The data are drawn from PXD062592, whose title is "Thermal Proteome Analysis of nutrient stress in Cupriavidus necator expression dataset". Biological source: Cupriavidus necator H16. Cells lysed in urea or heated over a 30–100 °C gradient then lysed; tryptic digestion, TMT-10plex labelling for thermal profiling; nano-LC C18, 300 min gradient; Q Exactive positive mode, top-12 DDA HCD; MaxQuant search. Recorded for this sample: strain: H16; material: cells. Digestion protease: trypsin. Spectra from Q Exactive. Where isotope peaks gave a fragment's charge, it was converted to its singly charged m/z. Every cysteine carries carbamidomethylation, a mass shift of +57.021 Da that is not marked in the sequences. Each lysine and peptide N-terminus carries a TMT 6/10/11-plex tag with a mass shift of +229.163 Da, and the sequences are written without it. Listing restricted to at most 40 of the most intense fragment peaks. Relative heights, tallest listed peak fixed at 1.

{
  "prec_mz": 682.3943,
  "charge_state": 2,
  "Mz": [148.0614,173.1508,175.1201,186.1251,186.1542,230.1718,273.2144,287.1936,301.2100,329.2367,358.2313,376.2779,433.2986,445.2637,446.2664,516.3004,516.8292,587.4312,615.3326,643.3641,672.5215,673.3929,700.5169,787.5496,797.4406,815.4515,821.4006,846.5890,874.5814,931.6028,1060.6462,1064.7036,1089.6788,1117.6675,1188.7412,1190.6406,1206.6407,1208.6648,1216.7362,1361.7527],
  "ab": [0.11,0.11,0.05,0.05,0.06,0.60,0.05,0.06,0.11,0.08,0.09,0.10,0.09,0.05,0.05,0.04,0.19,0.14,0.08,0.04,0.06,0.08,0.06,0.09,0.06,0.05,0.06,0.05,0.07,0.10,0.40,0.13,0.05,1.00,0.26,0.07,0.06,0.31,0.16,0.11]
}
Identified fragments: 148.0614 (y1); 230.1718 (intact tag); 587.4312 (b1); 672.5215 (a2); 673.3929 (precursor-H2O++); 700.5169 (b2); 787.5496 (b3); 846.5890 (a4); 874.5814 (b4); 931.6028 (b5); 1060.6462 (b6); 1089.6788 (a7); 1117.6675 (b7); 1188.7412 (a8); 1216.7362 (b8)
What it could be:
1. KISSGEGVE, 99%
Modified residues: only the fixed ones; Share of listed intensity explained: 60%; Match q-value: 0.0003; Taxon: Cupriavidus necator; Cleavage: one end was not made by the enzyme; Residues whose order the peaks leave open: none